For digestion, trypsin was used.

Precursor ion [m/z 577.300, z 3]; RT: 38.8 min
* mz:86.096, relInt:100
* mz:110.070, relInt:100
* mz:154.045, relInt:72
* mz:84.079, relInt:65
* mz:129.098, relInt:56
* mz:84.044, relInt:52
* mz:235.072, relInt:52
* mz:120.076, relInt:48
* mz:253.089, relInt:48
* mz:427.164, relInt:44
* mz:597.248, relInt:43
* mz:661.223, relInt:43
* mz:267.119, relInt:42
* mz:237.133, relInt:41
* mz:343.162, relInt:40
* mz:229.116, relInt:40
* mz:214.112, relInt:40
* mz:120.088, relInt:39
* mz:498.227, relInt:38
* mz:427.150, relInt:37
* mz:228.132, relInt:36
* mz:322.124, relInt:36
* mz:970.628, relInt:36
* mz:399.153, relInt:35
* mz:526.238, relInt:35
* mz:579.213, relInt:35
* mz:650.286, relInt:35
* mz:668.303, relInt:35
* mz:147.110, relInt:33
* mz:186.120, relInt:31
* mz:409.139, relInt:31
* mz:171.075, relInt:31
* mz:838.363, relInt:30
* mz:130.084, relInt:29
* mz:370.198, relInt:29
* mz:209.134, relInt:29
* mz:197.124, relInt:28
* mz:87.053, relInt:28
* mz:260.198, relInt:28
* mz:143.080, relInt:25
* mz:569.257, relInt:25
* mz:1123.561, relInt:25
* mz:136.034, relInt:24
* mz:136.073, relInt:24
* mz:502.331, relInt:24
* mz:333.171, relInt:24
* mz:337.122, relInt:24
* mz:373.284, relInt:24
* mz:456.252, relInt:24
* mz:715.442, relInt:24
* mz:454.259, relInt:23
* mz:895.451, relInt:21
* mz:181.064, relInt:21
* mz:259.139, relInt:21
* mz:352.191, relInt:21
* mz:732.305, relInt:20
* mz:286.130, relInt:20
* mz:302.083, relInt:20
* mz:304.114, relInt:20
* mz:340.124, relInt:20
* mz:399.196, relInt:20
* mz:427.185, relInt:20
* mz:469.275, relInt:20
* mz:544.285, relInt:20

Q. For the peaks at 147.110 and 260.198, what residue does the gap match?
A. Peak-to-peak difference 113.088; matches leucine or isoleucine (L/I), residue mass 113.084.

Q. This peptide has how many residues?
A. Number of residues: 16.

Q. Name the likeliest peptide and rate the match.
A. SM[Oxidation]SSDHVAALNVELLK (almost certain)

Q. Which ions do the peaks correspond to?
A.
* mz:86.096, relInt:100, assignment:immonium L/I
* mz:110.070, relInt:100, assignment:immonium H
* mz:154.045, relInt:72, assignment:none
* mz:84.079, relInt:65, assignment:none
* mz:129.098, relInt:56, assignment:none
* mz:84.044, relInt:52, assignment:immonium E-H2O
* mz:235.072, relInt:52, assignment:b2
* mz:120.076, relInt:48, assignment:none
* mz:253.089, relInt:48, assignment:none
* mz:427.164, relInt:44, assignment:none
* mz:597.248, relInt:43, assignment:none
* mz:661.223, relInt:43, assignment:b6
* mz:267.119, relInt:42, assignment:none
* mz:237.133, relInt:41, assignment:none
* mz:343.162, relInt:40, assignment:int. NVE
* mz:229.116, relInt:40, assignment:none
* mz:214.112, relInt:40, assignment:none
* mz:120.088, relInt:39, assignment:none
* mz:498.227, relInt:38, assignment:none
* mz:427.150, relInt:37, assignment:none
* mz:228.132, relInt:36, assignment:none
* mz:322.124, relInt:36, assignment:none
* mz:970.628, relInt:36, assignment:none
* mz:399.153, relInt:35, assignment:none
* mz:526.238, relInt:35, assignment:none
* mz:579.213, relInt:35, assignment:none
* mz:650.286, relInt:35, assignment:none
* mz:668.303, relInt:35, assignment:none
* mz:147.110, relInt:33, assignment:y1
* mz:186.120, relInt:31, assignment:none
* mz:409.139, relInt:31, assignment:b4
* mz:171.075, relInt:31, assignment:b2-CH4SO
* mz:838.363, relInt:30, assignment:none
* mz:130.084, relInt:29, assignment:y1-NH3
* mz:370.198, relInt:29, assignment:none
* mz:209.134, relInt:29, assignment:none
* mz:197.124, relInt:28, assignment:none
* mz:87.053, relInt:28, assignment:none
* mz:260.198, relInt:28, assignment:y2
* mz:143.080, relInt:25, assignment:none
* mz:569.257, relInt:25, assignment:none
* mz:1123.561, relInt:25, assignment:none
* mz:136.034, relInt:24, assignment:none
* mz:136.073, relInt:24, assignment:none
* mz:502.331, relInt:24, assignment:y4
* mz:333.171, relInt:24, assignment:none
* mz:337.122, relInt:24, assignment:none
* mz:373.284, relInt:24, assignment:y3
* mz:456.252, relInt:24, assignment:none
* mz:715.442, relInt:24, assignment:y6
* mz:454.259, relInt:23, assignment:none
* mz:895.451, relInt:21, assignment:none
* mz:181.064, relInt:21, assignment:none
* mz:259.139, relInt:21, assignment:none
* mz:352.191, relInt:21, assignment:none
* mz:732.305, relInt:20, assignment:none
* mz:286.130, relInt:20, assignment:none
* mz:302.083, relInt:20, assignment:none
* mz:304.114, relInt:20, assignment:none
* mz:340.124, relInt:20, assignment:int. SDH
* mz:399.196, relInt:20, assignment:none
* mz:427.185, relInt:20, assignment:none
* mz:469.275, relInt:20, assignment:none
* mz:544.285, relInt:20, assignment:none

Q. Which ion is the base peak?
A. m/z 86.096: immonium L/I, the immonium ion of leucine or isoleucine.

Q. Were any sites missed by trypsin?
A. The peptide contains none.

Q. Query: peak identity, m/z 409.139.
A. You are looking at b4 at m/z 409.139, which corresponds to the first 4 residues (SMSS), charge 1+.

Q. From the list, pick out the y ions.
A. y1, y2, y3, y4 and y6.